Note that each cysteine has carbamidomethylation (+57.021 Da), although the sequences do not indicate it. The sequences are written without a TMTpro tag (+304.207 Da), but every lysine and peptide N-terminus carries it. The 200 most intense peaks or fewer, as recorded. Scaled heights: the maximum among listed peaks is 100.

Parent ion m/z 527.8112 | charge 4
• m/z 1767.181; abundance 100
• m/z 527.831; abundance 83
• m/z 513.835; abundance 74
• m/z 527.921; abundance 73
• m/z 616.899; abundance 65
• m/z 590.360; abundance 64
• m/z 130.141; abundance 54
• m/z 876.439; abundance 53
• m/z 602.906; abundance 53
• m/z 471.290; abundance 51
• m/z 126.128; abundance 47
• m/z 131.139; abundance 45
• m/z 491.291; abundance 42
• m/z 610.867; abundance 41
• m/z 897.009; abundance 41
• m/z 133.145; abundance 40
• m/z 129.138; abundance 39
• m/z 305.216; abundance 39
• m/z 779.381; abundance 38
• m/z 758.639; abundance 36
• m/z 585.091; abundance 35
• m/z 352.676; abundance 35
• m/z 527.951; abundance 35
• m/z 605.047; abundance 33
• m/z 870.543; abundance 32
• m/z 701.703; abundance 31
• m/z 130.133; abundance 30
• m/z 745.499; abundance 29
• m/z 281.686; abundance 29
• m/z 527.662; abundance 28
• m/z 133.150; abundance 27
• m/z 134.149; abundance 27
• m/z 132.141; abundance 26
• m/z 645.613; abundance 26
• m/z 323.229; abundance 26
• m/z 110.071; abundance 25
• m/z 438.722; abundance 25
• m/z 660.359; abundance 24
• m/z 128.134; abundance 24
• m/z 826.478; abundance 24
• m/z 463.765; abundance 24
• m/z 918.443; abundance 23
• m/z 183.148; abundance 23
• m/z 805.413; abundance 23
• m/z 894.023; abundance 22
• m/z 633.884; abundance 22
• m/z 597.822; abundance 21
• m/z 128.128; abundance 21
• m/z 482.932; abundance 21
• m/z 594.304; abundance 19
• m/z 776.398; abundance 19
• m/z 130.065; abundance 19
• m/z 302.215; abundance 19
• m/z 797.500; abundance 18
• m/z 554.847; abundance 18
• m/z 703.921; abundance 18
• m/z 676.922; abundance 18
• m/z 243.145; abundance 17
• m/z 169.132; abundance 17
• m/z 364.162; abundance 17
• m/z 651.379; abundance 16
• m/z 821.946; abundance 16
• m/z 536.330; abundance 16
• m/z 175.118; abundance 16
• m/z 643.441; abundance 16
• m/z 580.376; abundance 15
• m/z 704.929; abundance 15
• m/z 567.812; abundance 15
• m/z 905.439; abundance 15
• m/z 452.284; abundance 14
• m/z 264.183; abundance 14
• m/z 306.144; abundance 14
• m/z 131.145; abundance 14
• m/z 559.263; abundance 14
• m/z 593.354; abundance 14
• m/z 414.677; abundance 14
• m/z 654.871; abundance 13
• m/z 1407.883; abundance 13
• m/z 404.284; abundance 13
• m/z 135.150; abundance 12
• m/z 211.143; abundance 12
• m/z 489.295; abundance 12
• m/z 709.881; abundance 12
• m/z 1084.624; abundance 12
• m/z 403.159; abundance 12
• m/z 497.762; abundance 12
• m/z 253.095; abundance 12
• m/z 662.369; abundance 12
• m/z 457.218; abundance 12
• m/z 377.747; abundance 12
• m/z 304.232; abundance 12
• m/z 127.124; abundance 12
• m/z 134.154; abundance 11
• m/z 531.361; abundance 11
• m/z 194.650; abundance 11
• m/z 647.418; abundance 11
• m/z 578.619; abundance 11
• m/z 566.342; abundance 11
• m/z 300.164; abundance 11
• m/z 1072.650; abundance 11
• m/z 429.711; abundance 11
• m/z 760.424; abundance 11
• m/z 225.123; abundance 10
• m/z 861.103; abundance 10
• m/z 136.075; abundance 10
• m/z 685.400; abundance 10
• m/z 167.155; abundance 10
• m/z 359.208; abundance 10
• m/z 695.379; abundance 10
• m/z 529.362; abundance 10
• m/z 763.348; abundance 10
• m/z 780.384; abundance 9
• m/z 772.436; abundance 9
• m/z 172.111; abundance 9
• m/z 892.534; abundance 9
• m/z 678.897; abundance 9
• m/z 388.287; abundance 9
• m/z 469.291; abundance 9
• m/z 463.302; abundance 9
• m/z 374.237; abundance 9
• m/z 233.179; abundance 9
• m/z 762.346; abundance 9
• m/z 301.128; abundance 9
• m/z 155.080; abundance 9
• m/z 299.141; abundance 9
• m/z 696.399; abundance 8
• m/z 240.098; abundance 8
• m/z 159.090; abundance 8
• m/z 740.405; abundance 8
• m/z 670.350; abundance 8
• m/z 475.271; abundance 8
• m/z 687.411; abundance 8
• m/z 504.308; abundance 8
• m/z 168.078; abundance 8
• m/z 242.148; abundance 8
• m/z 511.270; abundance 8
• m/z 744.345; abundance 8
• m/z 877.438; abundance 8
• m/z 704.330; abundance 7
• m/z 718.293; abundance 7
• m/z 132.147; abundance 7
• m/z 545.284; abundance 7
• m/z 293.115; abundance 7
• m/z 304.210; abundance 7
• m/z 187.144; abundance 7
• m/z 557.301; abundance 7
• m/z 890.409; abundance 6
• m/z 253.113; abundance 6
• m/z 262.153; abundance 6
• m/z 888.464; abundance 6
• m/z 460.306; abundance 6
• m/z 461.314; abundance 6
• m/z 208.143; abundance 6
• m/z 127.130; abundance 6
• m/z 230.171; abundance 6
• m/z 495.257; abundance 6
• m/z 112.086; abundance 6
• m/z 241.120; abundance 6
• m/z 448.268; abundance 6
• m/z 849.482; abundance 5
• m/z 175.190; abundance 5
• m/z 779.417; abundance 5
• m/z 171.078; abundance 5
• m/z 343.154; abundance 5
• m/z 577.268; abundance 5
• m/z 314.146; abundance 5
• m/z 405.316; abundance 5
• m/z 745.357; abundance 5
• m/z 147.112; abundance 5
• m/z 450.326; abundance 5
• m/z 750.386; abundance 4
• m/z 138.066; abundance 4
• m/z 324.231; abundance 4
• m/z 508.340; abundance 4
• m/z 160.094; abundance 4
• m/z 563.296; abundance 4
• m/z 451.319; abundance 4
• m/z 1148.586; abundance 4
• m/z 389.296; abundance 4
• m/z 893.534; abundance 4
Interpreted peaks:
175.118	y1 +R
262.153	y2 +S
594.304	y5 +QGF
779.381	y7 +GQ
876.439	y8 +P
438.722	y8²⁺
654.871	y9²⁺ +K
491.291	b1 +W
590.360	b2 +V
687.411	b3 +P
616.899	b5²⁺ +IK
577.268	y5-NH3
352.676	y6-H2O²⁺
762.346	y7-NH3
429.711	y8-H2O²⁺
463.302	a1
112.086	R-NH3 immonium
159.090	W immonium
305.216	cleaved tag
126.128	reporter
127.124	reporter
127.130	reporter
128.128	reporter
128.134	reporter
129.138	reporter
130.133	reporter
130.141	reporter
131.139	reporter
131.145	reporter
132.141	reporter
132.147	reporter
133.145	reporter
133.150	reporter
134.149	reporter
134.154	reporter
135.150	reporter
780.384	y7 M+1
877.438	y8 M+1
Peptide call: WVPIKPGQQGFSR, very high
Mods: only the fixed ones; Formula: C86[13C]14H156N22[15N]4O23; Error: -1.5 ppm; Explained intensity: 30%; Backbone bonds with an ion: 9 of 12; Protein's organism: Homo sapiens; Observed mass: 2107.216 Da; Order taken from the database: G7-Q8, Q9-F11

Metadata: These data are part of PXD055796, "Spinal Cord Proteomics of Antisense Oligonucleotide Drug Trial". Taxonomy: Homo sapiens. Sample details: run type: fraction series; material: spinal cord tissue; extract: high-pH reversed-phase peptide fraction; fraction: 49. Enzyme used for proteolysis: trypsin. How were the spectra acquired? On Orbitrap Astral, using HCD.